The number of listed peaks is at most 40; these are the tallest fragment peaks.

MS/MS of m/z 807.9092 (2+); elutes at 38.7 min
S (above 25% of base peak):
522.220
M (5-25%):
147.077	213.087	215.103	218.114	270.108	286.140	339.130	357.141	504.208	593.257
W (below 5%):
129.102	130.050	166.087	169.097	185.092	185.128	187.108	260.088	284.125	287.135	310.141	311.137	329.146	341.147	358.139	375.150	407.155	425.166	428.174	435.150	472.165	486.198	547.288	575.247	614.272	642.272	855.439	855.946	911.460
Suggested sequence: IAVQEQGNALSAAGSAQ (prob. 90%)
Modified residues: none
Intensity explained: 10%
Backbone bonds with an ion: 4 of 16
Order taken from the database: I1-A2, V3-A9, L10-S15
Fragment annotation:
130.050 y1-NH3
147.077 y1
185.128 b2
218.114 y2
287.135 y3-H2O
911.460 b9

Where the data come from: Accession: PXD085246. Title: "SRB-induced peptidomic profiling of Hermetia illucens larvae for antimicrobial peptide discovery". The sample was taken from Hermetia illucens. Sample details: material: whole larvae; time: fifth-instar larvae, 24 h after challenge; treatment: untreated control; extract: 8 M urea lysate, ultrafiltration filtrate (peptides). The workflow contained no protease digestion step. Peptides were fragmented with HCD and the spectra were recorded on Q Exactive HF-X.